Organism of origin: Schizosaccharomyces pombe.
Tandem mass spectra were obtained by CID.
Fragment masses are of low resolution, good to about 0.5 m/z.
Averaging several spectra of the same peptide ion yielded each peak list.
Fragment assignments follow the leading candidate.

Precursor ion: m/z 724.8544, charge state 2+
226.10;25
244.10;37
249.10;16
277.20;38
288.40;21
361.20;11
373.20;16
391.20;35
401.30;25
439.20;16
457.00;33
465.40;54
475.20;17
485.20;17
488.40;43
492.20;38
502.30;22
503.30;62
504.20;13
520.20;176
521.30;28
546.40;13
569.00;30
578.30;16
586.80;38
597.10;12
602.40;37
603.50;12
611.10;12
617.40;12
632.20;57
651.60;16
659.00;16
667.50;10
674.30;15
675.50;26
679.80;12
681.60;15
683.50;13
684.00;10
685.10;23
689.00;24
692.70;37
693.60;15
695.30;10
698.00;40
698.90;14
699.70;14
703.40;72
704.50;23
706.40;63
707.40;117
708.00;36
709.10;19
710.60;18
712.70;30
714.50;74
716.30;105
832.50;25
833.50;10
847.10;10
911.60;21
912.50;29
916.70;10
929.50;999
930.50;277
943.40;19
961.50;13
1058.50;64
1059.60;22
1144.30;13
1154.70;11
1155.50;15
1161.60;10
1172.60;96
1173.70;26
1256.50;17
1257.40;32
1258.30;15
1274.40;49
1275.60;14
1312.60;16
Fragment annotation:
401.30: y3 +LIR
488.40: y4 +S
602.40: y5 +N
703.40: y6 +T
832.50: y7 +E
929.50: y8 +P
465.40: y8^2
1058.50: y9 +E
1172.60: y10 +N
586.80: y10^2
277.20: b2 +FE
391.20: b3 +N
520.20: b4 +E
911.60: y8-H2O
912.50: y8-NH3
502.30: b4-H2O
503.30: b4-NH3
492.20: a4
504.20: b4-NH3 M+1
521.30: b4 M+1
603.50: y5 M+1
704.50: y6 M+1
833.50: y7 M+1
930.50: y8 M+1
1059.60: y9 M+1
1173.70: y10 M+1
What it could be:
  FENEPETNSLIR (0.99)
Monoisotopic mass: 1447.6943 Da
Matched intensity: 62%
Bond coverage: 8 of 11
Protein match: Vacuolar protein sorting-associated protein 26 (vps26, Q10243)
Position in protein: 150-161